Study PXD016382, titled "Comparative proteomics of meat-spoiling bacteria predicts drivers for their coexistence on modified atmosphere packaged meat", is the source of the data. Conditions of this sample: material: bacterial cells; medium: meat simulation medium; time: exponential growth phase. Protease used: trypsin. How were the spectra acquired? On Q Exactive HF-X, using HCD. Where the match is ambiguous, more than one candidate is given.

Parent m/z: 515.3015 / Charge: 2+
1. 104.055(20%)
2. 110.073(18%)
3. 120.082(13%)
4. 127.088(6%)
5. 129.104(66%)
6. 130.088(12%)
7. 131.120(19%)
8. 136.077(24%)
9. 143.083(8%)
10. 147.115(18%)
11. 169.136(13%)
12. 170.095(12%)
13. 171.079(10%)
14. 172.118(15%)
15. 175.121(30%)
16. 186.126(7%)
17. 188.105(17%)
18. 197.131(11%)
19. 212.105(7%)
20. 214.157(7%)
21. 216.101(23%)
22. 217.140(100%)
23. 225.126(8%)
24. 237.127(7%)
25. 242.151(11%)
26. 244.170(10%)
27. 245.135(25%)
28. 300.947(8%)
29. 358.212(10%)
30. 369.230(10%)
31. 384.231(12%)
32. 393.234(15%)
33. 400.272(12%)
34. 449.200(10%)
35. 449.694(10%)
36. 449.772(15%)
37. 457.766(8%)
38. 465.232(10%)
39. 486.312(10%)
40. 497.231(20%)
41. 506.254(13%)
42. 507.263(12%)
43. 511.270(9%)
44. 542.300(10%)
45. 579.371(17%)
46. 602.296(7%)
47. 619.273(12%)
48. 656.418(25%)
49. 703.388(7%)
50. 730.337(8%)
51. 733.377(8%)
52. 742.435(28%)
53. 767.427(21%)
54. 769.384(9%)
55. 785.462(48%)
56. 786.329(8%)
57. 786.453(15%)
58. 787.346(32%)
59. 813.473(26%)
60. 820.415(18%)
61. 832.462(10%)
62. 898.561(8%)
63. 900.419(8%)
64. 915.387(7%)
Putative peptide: MIEGIKNPK - highly likely
Mods: none
Molecular formula: C45H80N12O13S
Calculated mass: 1028.5689 Da
Share of listed intensity explained: 38%
Backbone bonds with an ion: 7 of 8
Observed mass: 1028.588 Da
Order not fixed by the main ion series: G4-I5
Annotation: 104.06 [immonium M] | 129.10 [y(1)-18] | 130.09 [y(1)-17] | 147.12 [y(1)] | 217.14 [a(2)] | 244.17 [y(2)] | 245.14 [b(2)] | 358.21 [y(3)] | 384.23 [y(7)-18^2] | 393.23 [y(7)^2] | 449.77 [y(8)^2] | 486.31 [y(4)] | 656.42 [y(6)] | 785.46 [y(7)] | 898.56 [y(8)]